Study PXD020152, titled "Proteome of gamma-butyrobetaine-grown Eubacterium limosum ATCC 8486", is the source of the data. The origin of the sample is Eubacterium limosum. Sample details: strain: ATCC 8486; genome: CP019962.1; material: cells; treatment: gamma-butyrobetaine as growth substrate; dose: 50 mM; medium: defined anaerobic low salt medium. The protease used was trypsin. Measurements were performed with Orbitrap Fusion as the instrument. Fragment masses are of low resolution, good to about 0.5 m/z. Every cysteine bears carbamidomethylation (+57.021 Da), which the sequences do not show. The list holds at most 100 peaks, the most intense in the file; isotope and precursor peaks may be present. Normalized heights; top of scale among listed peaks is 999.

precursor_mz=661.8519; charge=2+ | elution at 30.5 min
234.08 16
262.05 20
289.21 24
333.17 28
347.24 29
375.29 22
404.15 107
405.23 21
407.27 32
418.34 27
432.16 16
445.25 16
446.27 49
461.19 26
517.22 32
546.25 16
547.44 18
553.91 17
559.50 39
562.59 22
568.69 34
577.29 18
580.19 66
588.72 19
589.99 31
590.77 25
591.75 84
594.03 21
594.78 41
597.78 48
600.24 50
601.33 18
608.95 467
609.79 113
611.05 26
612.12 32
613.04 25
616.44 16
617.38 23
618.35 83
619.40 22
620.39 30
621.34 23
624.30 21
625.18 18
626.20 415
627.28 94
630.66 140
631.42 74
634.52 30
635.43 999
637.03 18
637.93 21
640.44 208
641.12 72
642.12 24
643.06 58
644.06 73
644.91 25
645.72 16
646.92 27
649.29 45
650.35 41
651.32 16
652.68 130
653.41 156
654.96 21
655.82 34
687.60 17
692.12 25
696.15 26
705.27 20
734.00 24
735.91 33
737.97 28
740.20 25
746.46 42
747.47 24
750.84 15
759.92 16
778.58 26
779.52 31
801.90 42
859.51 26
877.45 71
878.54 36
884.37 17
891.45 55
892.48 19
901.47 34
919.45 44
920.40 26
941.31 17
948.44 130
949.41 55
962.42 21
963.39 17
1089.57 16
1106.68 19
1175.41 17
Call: TDNTNFALLVSK - 0.90
PTMs: none; Precursor error: +1.1 ppm; Matched intensity: 13%; Bonds covered: 5 of 11; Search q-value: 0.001; Stretches of unproven order: T1-T4, N5-F6, V10-K12
Peak annotations: 630.66: y6, 652.68: parent-H2O(2+), 404.15: a4, 877.45: b8, 891.45: y8, 446.27: y4, 746.46: b7-H2O, 559.50: y5, 878.54: b8 isotope, 333.17: y3, 859.51: b8-H2O, 747.47: b7-H2O isotope, 892.48: y8 isotope